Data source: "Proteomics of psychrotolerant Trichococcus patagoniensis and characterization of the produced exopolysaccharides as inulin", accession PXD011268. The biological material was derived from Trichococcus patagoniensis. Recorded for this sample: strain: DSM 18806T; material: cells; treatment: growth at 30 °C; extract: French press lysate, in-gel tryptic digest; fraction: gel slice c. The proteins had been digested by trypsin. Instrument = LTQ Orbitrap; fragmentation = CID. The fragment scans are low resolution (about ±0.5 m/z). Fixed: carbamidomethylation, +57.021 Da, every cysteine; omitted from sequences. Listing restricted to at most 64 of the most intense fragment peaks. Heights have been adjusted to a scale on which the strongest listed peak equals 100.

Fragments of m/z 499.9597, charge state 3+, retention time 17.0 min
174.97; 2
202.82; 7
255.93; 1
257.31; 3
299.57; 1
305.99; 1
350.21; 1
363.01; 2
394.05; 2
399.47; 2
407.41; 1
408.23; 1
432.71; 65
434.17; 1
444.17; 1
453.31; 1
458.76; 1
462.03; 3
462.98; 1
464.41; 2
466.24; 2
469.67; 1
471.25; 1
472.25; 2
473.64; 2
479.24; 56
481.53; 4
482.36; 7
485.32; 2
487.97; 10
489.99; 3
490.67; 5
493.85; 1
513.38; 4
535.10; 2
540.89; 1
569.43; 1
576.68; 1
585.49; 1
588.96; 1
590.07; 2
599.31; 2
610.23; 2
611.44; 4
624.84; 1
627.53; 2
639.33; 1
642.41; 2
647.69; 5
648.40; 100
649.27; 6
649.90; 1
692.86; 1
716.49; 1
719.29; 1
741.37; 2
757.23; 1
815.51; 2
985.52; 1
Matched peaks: 513.38 = y(4), 257.31 = y(4)++, 642.41 = y(5), 741.37 = y(6), 648.40 = y(11)++, 432.71 = y(11)+++
Sequences that fit:
1. TTPEKSLVEPIKR, 99%
Elemental formula: C66H116N18O21; Precursor error: +0.7 ppm; Matched intensity: 50%; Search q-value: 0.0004; Source protein: Large ribosomal subunit protein uL2 (rplB, A0A2T5IPC1); Precursor neutral mass: 1496.857 Da